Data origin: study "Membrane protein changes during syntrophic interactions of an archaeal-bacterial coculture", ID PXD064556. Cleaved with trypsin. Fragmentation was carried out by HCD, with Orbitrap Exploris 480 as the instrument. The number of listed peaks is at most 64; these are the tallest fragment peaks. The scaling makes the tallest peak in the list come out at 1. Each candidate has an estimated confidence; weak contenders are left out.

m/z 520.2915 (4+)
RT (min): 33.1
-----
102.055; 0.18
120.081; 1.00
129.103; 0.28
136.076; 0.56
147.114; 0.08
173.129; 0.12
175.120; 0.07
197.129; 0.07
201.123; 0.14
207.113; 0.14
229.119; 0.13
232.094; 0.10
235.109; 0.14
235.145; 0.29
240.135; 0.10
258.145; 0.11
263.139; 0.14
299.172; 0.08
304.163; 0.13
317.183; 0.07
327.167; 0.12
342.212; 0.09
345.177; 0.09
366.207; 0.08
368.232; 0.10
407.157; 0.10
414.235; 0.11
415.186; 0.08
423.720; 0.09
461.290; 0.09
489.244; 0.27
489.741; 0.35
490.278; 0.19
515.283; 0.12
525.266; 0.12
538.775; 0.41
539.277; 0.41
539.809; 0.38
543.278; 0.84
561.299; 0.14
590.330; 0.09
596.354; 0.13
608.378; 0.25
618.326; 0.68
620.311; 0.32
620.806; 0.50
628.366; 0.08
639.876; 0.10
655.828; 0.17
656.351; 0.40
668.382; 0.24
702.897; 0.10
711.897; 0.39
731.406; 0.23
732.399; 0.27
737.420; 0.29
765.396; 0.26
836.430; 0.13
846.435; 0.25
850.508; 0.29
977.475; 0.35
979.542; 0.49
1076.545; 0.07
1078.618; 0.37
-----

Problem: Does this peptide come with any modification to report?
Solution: No, there is none to report.

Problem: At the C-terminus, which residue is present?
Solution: Lysine, K.

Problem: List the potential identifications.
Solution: KIGDEISGSIVELEGYKLK, confident

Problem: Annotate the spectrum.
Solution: 543.278 [b5], 136.076 [imm Y], 979.542 [y8], 711.897 [y13(2+)], 539.809 [y9(2+)], 1078.618 [y9], 737.420 [y6], 850.508 [y7], 129.103 [y1-H2O], 608.378 [y5], 668.382 [y12(2+)], 490.278 [y8(2+)], 102.055 [imm E], 263.139 [b5-H2O(2+)], 596.354 [y10(2+)], 515.283 [a5], 525.266 [b5-H2O], 414.235 [b4], 258.145 [internal-ISG], 240.135 [internal-ISG-H2O], 639.876 [y11(2+)], 702.897 [y13-H2O(2+)], 232.094 [internal-SGS], 345.177 [internal-ISGS], 147.114 [y1], 415.186 [internal-IGDE]

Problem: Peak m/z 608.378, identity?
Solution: The peak at m/z 608.378 is the ion y5, which here means the last 5 residues (GYKLK), charge 1+.

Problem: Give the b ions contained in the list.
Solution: b4 and b5.